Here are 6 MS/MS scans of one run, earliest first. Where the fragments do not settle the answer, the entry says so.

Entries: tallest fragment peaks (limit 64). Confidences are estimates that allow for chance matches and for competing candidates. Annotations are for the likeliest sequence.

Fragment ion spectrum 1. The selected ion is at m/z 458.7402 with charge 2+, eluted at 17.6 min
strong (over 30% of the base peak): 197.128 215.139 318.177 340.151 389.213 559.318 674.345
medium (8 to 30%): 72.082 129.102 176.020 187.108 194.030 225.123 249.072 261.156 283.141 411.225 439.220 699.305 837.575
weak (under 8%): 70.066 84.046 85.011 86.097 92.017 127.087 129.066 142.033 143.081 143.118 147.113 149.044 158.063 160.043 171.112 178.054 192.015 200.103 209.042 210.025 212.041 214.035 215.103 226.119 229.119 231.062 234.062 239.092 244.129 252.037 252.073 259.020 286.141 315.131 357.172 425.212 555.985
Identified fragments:
147.113  y1 +K
261.156  y2 +N
318.177  y3 +G
389.213  y4 +A
559.318  y6 +VA
674.345  y7 +D
129.102  y1-H2O
244.129  y2-NH3
225.123  b2-H2O
340.151  b3-H2O
439.220  b4-H2O
215.139  a2
129.066  int(AG)
143.081  int(AA)
143.118  int(VA-CO)
171.112  int(VA)
187.108  int(DV-CO)
200.103  int(AAG)
215.103  int(DV)
229.119  int(ID)
286.141  int(DVA)
72.082  Imm-V
84.046  Imm-E-H2O
86.097  Imm-L/I
Putative peptide: EIDVAAGNK, probability 95%
Explained intensity: 66%
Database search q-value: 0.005
Protein's organism: Clavibacter nebraskensis
Precursor neutral mass: 915.466 Da

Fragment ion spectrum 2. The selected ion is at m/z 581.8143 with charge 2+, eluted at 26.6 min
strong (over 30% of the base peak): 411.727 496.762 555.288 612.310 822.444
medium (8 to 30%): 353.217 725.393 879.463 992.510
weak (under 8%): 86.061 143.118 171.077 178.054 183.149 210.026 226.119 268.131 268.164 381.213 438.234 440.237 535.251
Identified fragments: nothing assigned
Putative peptide: no confident match
Precursor neutral mass: 1161.614 Da

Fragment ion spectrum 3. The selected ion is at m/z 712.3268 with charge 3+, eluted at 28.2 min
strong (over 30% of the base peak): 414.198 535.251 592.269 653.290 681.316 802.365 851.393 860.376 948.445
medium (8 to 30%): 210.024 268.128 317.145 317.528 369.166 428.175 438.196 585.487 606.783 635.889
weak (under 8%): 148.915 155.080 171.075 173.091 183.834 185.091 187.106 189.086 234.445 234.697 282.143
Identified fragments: nothing assigned
Putative peptide: no peptide assigned
Precursor neutral mass: 2133.959 Da

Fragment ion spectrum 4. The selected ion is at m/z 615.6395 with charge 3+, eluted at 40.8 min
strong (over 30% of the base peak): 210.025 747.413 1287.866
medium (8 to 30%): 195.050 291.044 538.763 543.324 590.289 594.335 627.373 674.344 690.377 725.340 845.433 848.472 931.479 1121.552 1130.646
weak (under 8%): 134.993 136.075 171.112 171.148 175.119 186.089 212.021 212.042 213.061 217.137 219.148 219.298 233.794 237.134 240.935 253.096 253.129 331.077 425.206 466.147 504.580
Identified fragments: nothing assigned
Putative peptide: unassigned
Precursor neutral mass: 1843.897 Da

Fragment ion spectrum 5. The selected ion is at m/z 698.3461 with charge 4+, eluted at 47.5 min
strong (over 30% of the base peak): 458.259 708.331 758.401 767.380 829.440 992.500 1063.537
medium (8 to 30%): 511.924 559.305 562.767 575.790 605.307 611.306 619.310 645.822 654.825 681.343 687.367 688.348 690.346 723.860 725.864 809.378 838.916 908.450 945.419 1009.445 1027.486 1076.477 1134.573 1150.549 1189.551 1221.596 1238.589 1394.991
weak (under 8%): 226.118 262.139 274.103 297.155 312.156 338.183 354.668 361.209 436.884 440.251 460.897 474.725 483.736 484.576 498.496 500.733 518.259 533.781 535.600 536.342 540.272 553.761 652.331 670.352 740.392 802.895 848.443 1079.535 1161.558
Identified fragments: nothing assigned
Putative peptide: unidentified
Precursor neutral mass: 2789.355 Da

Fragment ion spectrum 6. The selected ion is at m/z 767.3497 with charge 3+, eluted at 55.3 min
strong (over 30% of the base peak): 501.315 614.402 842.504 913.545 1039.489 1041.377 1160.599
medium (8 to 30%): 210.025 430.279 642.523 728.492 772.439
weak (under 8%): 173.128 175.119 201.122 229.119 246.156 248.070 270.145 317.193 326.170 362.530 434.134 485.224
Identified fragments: nothing assigned
Putative peptide: no confident match
Precursor neutral mass: 2299.027 Da

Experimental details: The sample under study is from Clavibacter nebraskensis NCPPB 2581. Recorded for this sample: material: bacterial secretome; strain: DOAB232 (weakly aggressive); medium: tomato xylem sap (non-host). The protein sample was treated with trypsin for digestion. Which instrument? Q Exactive.